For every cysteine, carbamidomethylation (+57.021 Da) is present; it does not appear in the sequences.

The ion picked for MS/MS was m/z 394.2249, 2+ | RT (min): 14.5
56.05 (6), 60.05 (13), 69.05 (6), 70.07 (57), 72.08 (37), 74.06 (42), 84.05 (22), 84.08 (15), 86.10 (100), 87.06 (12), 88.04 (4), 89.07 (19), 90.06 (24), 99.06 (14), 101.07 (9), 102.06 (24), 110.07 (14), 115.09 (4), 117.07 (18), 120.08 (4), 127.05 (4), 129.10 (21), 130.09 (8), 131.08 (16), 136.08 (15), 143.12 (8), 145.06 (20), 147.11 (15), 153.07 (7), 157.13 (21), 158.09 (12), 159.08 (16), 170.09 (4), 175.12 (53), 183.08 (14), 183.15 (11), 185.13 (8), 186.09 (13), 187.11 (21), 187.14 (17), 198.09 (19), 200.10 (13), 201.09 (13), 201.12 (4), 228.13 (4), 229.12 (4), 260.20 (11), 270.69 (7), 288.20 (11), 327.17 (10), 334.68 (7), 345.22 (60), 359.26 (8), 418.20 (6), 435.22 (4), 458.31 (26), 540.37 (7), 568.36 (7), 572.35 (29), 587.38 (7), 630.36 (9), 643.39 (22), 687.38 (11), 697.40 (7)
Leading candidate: GSANIGLR
Match confidence: firm
Lower-ranked matches: none in contention
Mods: none
Monoisotopic mass: 786.4348 Da
Intensity explained: 38%
Organism: Myxococcus xanthus
Precursor neutral mass: 786.435 Da
Annotation: y(1)+ 175.12 | y(2)+ 288.20 | y(3)+ 345.22 | y(4)+ 458.31 | y(5)+ 572.35 | y(6)+ 643.39 | b(2)+ 145.06 | y(1)-NH3+ 158.09 | b(2)-H2O+ 127.05 | b(3)-H2O+ 198.09 | a(2)+ 117.07 | immonium S 60.05 | immonium L/I 86.10 | immonium N 87.06

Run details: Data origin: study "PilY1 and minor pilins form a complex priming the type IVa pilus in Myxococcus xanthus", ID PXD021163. organism=Myxococcus xanthus DK 1622. Cells lysed in 2% SLS at 95 °C, reduced (TCEP), alkylated (iodoacetamide), acetone precipitated, trypsin digested, C18 desalted; nanoLC C18 120 min gradient on Q Exactive Plus, data-dependent MS/MS, label-free quantification (iBAQ). Protein digestion was performed with trypsin.